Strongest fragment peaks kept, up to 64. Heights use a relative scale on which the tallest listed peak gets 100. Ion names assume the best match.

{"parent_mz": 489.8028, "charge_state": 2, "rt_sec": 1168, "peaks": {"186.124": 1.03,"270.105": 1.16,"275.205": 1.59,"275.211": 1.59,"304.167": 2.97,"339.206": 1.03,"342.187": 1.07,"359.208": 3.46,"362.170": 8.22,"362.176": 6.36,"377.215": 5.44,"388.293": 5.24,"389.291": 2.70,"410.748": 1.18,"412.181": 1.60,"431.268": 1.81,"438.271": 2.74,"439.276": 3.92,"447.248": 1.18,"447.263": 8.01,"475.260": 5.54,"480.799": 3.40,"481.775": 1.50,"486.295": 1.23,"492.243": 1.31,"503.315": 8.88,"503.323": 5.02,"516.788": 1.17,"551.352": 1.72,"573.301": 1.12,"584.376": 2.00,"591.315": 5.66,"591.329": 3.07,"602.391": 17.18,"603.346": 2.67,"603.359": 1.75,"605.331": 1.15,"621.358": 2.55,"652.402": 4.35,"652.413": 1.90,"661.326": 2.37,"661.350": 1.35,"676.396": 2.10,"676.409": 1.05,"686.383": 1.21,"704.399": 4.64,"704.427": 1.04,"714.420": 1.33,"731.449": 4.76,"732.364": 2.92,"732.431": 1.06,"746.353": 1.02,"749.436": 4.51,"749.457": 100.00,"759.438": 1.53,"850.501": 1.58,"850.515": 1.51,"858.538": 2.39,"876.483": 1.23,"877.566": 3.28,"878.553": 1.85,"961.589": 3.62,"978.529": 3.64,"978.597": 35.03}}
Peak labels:
  275.21 y2
  359.21 b3-18
  362.17 FVD internal
  377.22 b3
  388.29 y3
  439.28 y7(2+)
  475.26 FVDI internal
  480.80 prec-18(2+)
  486.30 y4-17
  503.32 y4
  573.30 b5-18
  584.38 y5-18
  591.32 b5
  602.39 y5
  676.41 a6
  686.38 b6-18
  704.40 b6
  731.45 y6-18
  732.43 y6-17
  749.46 y6
  877.57 y7
  978.60 prec
Match: TKFVDIKK, 99%
Modifications: none | Elemental formula: C46H79N11O12 | Precursor error: +0.1 ppm | Share of listed intensity explained: 70% | Bond coverage: 6 of 7 | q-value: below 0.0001 | Order taken from the database: none

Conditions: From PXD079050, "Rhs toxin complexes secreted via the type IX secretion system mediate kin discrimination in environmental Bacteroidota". The sample was obtained from Chryseobacterium nematophagum. Conditions of this sample: material: culture supernatant (secreted proteins); genotype: wild type; time: overnight culture; extract: TCA precipitation. The digest was prepared with trypsin. MS used: timsTOF HT.